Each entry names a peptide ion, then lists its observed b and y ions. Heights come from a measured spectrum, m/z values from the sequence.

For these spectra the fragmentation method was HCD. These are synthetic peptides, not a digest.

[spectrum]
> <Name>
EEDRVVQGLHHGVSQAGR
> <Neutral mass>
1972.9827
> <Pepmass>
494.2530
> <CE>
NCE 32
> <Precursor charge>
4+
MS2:
{175.119, 1269} [y(1)]|{232.140, 2063} [y(2)]|{259.638, 317} [y(5) 2+]|{303.178, 7143} [y(3)]|{315.148, 317} [b(5) 2+]|{406.212, 4284} [y(8) 2+]|{431.236, 3015} [y(4)]|{449.241, 159} [y(13) 3+]
{457.222, 1428} [b(8) 2+]|{474.742, 4760} [y(9) 2+]|{515.259, 159} [b(14) 3+]|{518.268, 7460} [y(5)]|{530.221, 952} [b(4)]|{531.284, 793} [y(10) 2+]|{534.297, 317} [y(15) 3+]|{559.794, 8251} [y(11) 2+]
{572.640, 4284} [y(16) 3+]|{615.654, 2063} [y(17) 3+]|{617.337, 1428} [y(6)]|{623.824, 3015} [y(12) 2+]|{629.289, 1904} [b(5)]|{673.358, 1428} [y(13) 2+]|{674.358, 9999} [y(7)]|{679.334, 317} [b(12) 2+]
{728.357, 1428} [b(6)]|{728.868, 317} [b(13) 2+]|{772.384, 317} [b(14) 2+]|{811.417, 6664} [y(8)]|{913.437, 159} [b(8)]|{948.476, 317} [y(9)]

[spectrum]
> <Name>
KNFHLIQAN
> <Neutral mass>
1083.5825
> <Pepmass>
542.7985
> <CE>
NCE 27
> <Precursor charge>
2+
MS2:
{133.061, 5200} [y(1)]|{204.098, 4599} [y(2)]|{243.145, 300} [b(2)]|{320.682, 600} [b(5) 2+]|{332.156, 3300} [y(3)]|{377.224, 900} [b(6) 2+]|{390.214, 700} [b(3)]|{441.253, 8900} [b(7) 2+]
{445.241, 1500} [y(4)]|{476.772, 9999} [b(8) 2+]|{527.273, 3000} [b(4)]|{558.325, 700} [y(5)]|{640.357, 3899} [b(5)]|{695.383, 700} [y(6)]|{753.441, 5400} [b(6)]|{842.452, 400} [y(7)]
{881.499, 2800} [b(7)]|{952.536, 1800} [b(8)]|{956.495, 600} [y(8)]

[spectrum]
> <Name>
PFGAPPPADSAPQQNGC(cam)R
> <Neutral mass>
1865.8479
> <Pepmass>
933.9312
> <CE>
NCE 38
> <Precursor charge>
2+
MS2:
{175.119, 800} [y(1)]|{245.128, 1100} [b(2)]|{302.150, 5200} [b(3)]|{373.187, 1400} [b(4)]|{392.171, 300} [y(3)]|{470.240, 1000} [b(5)]|{506.214, 600} [y(4)]|{634.273, 300} [y(5)]
{650.789, 1200} [y(12) 2+]|{699.315, 9999} [y(13) 2+]|{747.841, 2600} [y(14) 2+]|{859.384, 5200} [y(7)]|{930.421, 1300} [y(8)]|{1017.453, 5400} [y(9)]|{1132.480, 1300} [y(10)]|{1203.517, 1100} [y(11)]
{1300.570, 4399} [y(12)]|{1397.623, 2800} [y(13)]|{1494.675, 2199} [y(14)]

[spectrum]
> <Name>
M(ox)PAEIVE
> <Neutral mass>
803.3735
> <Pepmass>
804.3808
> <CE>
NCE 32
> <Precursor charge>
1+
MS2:
{245.095, 5497} [b(2)]|{247.129, 1800} [y(2)]|{316.133, 4499} [b(3)]|{445.175, 9999} [b(4)]|{558.259, 5800} [b(5)]|{657.328, 2400} [b(6)]

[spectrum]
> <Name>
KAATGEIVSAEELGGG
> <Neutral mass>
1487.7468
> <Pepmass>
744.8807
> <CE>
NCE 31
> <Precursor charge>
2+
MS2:
{133.061, 1800} [y(2)]|{190.082, 4799} [y(3)]|{200.139, 300} [b(2)]|{271.176, 800} [b(3)]|{303.166, 4399} [y(4)]|{372.224, 600} [b(4)]|{385.724, 400} [b(8) 2+]|{429.246, 1000} [b(5)]
{432.209, 800} [y(5)]|{464.759, 800} [b(10) 2+]|{529.280, 3200} [b(11) 2+]|{558.288, 2500} [b(6)]|{561.251, 400} [y(6)]|{593.801, 2600} [b(12) 2+]|{632.289, 200} [y(7)]|{650.343, 300} [b(13) 2+]
{671.372, 3899} [b(7)]|{678.854, 200} [b(14) 2+]|{707.365, 200} [b(15) 2+]|{719.321, 500} [y(8)]|{770.441, 8197} [b(8)]|{818.389, 300} [y(9)]|{857.473, 2500} [b(9)]|{928.510, 3701} [b(10)]
{1057.552, 4599} [b(11)]|{1186.595, 9999} [b(12)]|{1299.679, 1300} [b(13)]|{1356.701, 100} [b(14)]

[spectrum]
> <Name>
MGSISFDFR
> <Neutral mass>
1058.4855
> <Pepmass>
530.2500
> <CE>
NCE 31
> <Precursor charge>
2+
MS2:
{175.119, 1600} [y(1)]|{189.069, 1500} [b(2)]|{276.101, 3701} [b(3)]|{322.187, 5898} [y(2)]|{437.214, 500} [y(3)]|{584.283, 1200} [y(4)]|{671.315, 9999} [y(5)]|{784.399, 1200} [y(6)]
{871.431, 2099} [y(7)]|{928.452, 3601} [y(8)]

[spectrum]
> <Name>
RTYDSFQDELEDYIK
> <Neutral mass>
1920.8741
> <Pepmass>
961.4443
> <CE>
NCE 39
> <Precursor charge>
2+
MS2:
{147.113, 6498} [y(1)]|{258.156, 500} [b(2)]|{260.197, 3200} [y(2)]|{421.219, 1000} [b(3)]|{423.260, 1300} [y(3)]|{449.706, 300} [b(7) 2+]|{507.220, 500} [b(8) 2+]|{536.246, 9999} [b(4)]
{538.287, 800} [y(4)]|{571.741, 200} [b(9) 2+]|{623.278, 3200} [b(5)]|{667.330, 500} [y(5)]|{770.347, 3501} [b(6)]|{898.405, 3000} [b(7)]|{1013.432, 8598} [b(8)]|{1142.475, 6098} [b(9)]
{1152.542, 100} [y(9)]|{1255.559, 900} [b(10)]|{1384.602, 1100} [b(11)]|{1499.629, 6098} [b(12)]|{1662.692, 400} [b(13)]

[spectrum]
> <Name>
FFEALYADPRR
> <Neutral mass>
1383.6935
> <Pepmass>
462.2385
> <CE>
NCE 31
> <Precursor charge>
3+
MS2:
{175.119, 1999} [y(1)]|{214.640, 9198} [y(3) 2+]|{295.144, 1600} [b(2)]|{307.672, 200} [y(5) 2+]|{389.204, 1200} [y(6) 2+]|{424.187, 400} [b(3)]|{428.273, 5497} [y(3)]|{445.746, 1600} [y(7) 2+]
{481.264, 4499} [y(8) 2+]|{495.224, 300} [b(4)]|{543.300, 200} [y(4)]|{545.786, 9999} [y(9) 2+]|{614.337, 500} [y(5)]|{619.320, 3999} [y(10) 2+]|{777.400, 500} [y(6)]

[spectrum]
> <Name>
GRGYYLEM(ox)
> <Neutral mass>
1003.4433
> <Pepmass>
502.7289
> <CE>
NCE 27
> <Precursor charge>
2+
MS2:
{166.053, 9198} [y(1)]|{214.130, 200} [b(2)]|{295.096, 1600} [y(2)]|{355.685, 300} [b(6) 2+]|{408.180, 500} [y(3)]|{420.206, 100} [b(7) 2+]|{434.215, 600} [b(4)]|{571.243, 200} [y(4)]
{597.278, 2800} [b(5)]|{710.362, 7597} [b(6)]|{839.405, 9999} [b(7)]

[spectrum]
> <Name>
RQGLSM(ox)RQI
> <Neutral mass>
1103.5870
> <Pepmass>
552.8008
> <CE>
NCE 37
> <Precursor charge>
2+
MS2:
{132.102, 2090} [y(1)]|{260.160, 2090} [y(2)]|{285.167, 1791} [b(2)]|{342.188, 1194} [b(3)]|{382.210, 2536} [y(6) 2+]|{416.262, 1940} [y(3)]|{423.224, 4775} [b(7) 2+]|{455.272, 9999} [b(4)]
{487.253, 1493} [b(8) 2+]|{542.305, 7909} [b(5)]|{689.340, 2090} [b(6)]|{820.435, 1343} [y(7)]|{948.493, 1045} [y(8)]

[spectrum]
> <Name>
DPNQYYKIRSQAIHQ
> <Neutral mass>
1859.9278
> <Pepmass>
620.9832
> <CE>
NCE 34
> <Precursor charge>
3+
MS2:
{147.076, 9999} [y(1)]|{213.087, 1800} [b(2)]|{284.135, 8798} [y(2)]|{327.130, 1600} [b(3)]|{397.219, 500} [y(3)]|{420.228, 400} [y(7) 2+]|{455.188, 1500} [b(4)]|{468.257, 900} [y(4)]
{476.770, 1200} [y(8) 2+]|{540.817, 1400} [y(9) 2+]|{618.252, 400} [b(5)]|{622.349, 2800} [y(10) 2+]|{683.347, 600} [y(6)]|{703.881, 3601} [y(11) 2+]|{732.865, 1100} [b(12) 2+]|{767.910, 1700} [y(12) 2+]
{789.407, 800} [b(13) 2+]|{824.931, 2600} [y(13) 2+]|{839.448, 600} [y(7)]|{952.532, 700} [y(8)]|{1080.627, 700} [y(9)]|{1243.691, 300} [y(10)]